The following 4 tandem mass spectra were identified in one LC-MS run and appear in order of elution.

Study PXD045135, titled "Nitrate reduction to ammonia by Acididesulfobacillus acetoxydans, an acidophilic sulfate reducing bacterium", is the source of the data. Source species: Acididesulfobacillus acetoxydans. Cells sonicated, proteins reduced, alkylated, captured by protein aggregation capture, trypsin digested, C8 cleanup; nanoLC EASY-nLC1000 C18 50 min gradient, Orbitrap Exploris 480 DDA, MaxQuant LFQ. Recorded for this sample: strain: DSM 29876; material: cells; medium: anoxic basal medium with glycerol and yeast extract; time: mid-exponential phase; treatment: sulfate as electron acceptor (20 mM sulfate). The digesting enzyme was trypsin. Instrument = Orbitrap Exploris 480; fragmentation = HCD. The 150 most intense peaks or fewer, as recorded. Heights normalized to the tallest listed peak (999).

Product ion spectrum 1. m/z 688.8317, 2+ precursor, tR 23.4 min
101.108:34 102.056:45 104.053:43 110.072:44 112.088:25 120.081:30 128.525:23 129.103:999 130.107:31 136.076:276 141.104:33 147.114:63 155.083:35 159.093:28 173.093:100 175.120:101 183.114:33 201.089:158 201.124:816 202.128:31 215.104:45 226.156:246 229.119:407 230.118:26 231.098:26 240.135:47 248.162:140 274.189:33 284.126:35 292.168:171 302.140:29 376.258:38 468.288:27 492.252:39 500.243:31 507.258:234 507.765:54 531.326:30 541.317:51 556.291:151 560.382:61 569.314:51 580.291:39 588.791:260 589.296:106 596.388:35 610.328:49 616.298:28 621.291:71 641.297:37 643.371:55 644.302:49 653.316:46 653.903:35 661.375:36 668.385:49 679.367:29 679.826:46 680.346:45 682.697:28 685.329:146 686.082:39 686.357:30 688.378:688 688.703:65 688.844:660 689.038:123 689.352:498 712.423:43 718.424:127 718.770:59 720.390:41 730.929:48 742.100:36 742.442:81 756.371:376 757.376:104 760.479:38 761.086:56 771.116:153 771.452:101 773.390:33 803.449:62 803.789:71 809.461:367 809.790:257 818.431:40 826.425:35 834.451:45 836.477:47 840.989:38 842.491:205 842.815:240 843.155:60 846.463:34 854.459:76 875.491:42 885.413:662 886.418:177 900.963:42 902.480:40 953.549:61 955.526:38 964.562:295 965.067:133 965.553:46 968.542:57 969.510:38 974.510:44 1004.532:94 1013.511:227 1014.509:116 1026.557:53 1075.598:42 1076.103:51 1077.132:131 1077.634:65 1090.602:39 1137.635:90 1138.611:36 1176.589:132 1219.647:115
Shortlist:
- AEYKEAESFFR: 0.99
Molecular formula: C63H89N15O20; Theoretical neutral mass: 1375.6408 Da; Species: Acididesulfobacillus acetoxydans; Order taken from the database: S8-F10
Ion assignments: 175.120 y1, 556.291 y4, 685.329 y5, 756.371 y6, 885.413 y7, 1013.511 y8, 507.258 y8²⁺, 1176.589 y9, 588.791 y9²⁺, 653.316 y10²⁺, 201.089 b2, 492.252 b4, 621.291 b5, 644.302 y10-H2O²⁺, 302.140 b5-H2O²⁺, 173.093 a2, 679.826 precursor-H2O²⁺, 101.108 imm K, 102.056 imm E, 112.088 imm R-NH3, 120.081 imm F, 136.076 imm Y, 589.296 y9²⁺ 13C, 757.376 y6 13C, 886.418 y7 13C, 1014.509 y8 13C

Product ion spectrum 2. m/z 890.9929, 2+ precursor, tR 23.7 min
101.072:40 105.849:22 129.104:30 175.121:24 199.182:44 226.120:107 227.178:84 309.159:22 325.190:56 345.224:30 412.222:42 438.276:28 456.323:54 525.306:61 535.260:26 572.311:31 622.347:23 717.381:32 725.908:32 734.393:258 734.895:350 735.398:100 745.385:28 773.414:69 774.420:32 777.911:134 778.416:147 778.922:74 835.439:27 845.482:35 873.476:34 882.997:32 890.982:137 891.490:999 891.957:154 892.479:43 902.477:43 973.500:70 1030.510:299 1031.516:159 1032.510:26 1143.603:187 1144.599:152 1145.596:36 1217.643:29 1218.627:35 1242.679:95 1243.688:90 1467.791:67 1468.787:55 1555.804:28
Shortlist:
- ILSPQVLGAEHYQVAR: 0.99
Molecular formula: C80H129N23O23; Theoretical neutral mass: 1779.9632 Da; Species: Acididesulfobacillus acetoxydans; Order taken from the database: P4-Q5, A9-E10, H11-Q13, V14-A15
Ion assignments: 175.121 y1, 345.224 y3, 773.414 y6, 973.500 y8, 1030.510 y9, 1143.603 y10, 572.311 y10²⁺, 1242.679 y11, 1467.791 y13, 734.393 y13²⁺, 777.911 y14²⁺, 227.178 b2, 199.182 a2, 226.120 int PQ, 325.190 int PQV, 412.222 int SPQV, 438.276 int PQVL, 101.072 imm Q, 734.895 y13²⁺ 13C, 735.398 y13²⁺ 13C2, 774.420 y6 13C, 778.416 y14²⁺ 13C, 778.922 y14²⁺ 13C2, 1031.516 y9 13C, 1144.599 y10 13C, 1145.596 y10 13C2, 1243.688 y11 13C, 1468.787 y13 13C

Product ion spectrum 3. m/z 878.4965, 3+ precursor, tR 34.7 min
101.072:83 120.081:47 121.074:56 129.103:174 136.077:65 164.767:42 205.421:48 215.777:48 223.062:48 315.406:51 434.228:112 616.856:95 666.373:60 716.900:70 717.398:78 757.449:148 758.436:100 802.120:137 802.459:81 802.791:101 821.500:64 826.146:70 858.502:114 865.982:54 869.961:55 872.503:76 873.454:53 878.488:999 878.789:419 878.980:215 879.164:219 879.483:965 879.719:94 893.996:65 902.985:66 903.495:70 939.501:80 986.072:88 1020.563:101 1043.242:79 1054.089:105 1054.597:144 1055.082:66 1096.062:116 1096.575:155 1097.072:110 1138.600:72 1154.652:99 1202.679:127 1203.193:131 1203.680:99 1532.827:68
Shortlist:
- ASAPSLHILRADVTTEITPLIGTEK: 0.90
Molecular formula: C116H197N31O38; Theoretical neutral mass: 2632.4436 Da; Species: Acididesulfobacillus acetoxydans; Order taken from the database: A1-A3, P4-L6, H7-V13, T15-I17, P19-I21, G22-K25
Ion assignments: 434.228 y4, 757.449 y7, 858.502 y8, 1054.089 y19²⁺, 1202.679 y22²⁺, 802.120 y22³⁺, 666.373 b13²⁺, 716.900 b14²⁺, 129.103 y1-H2O, 872.503 b9-H2O, 878.488 precursor³⁺, 717.398 b14²⁺ 13C, 802.459 y22³⁺ 13C, 802.791 y22³⁺ 13C2, 1054.597 y19²⁺ 13C

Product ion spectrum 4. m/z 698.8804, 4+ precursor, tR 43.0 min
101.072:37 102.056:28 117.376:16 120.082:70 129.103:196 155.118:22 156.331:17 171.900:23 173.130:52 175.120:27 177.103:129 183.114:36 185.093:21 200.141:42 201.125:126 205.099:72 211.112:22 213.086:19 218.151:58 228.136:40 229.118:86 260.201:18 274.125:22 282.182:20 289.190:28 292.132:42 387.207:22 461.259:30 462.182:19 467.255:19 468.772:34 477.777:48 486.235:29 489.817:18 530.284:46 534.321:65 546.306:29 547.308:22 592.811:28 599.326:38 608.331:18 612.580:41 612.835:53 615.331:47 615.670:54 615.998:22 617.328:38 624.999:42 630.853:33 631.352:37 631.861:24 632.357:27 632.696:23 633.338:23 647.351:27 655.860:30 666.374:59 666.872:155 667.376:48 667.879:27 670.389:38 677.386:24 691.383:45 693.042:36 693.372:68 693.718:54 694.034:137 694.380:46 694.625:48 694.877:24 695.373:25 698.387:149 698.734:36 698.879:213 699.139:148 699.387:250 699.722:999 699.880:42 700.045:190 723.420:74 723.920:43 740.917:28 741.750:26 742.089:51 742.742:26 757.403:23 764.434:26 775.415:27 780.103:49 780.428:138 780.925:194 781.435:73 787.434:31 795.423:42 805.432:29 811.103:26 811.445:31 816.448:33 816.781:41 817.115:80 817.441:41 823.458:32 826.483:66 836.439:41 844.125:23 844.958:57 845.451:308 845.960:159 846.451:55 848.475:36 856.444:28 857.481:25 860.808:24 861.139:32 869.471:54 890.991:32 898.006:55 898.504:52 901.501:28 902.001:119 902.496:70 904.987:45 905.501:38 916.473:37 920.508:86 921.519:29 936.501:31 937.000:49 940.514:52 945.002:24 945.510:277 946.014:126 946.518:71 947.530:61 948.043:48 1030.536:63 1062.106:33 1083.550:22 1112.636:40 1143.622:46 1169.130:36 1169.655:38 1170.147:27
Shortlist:
- EVVQNTDLVVLRELTGGLYFGEKGR: 0.90
Molecular formula: C124H202N34O39; Theoretical neutral mass: 2791.4868 Da; Species: Acididesulfobacillus acetoxydans; Order taken from the database: E1-V2, V3-Q4, T6-V9, L11-L14, G16-L18, G21-G24
Ion assignments: 175.120 y1, 546.306 y5, 693.372 y6, 856.444 y7, 1083.550 y10, 592.811 y11²⁺, 848.475 y15²⁺, 898.006 y16²⁺, 741.750 y20³⁺, 1169.130 y21²⁺, 229.118 b2, 211.112 b2-H2O, 1143.622 b21-H2O²⁺, 102.056 a1, 201.125 a2, 694.625 precursor-NH3⁴⁺, 101.072 imm Q, 120.082 imm F, 694.380 y6 13C, 694.877 precursor-NH3⁴⁺ 13C, 742.089 y20³⁺ 13C, 898.504 y16²⁺ 13C
Probably co-isolated: RVDDLVKQLNEAVEQAAKA (3+), giving 218.151 y2, 289.190 y3, 486.235 b4, 617.328 y6, 698.387 b6, 787.434 y8, 826.483 b7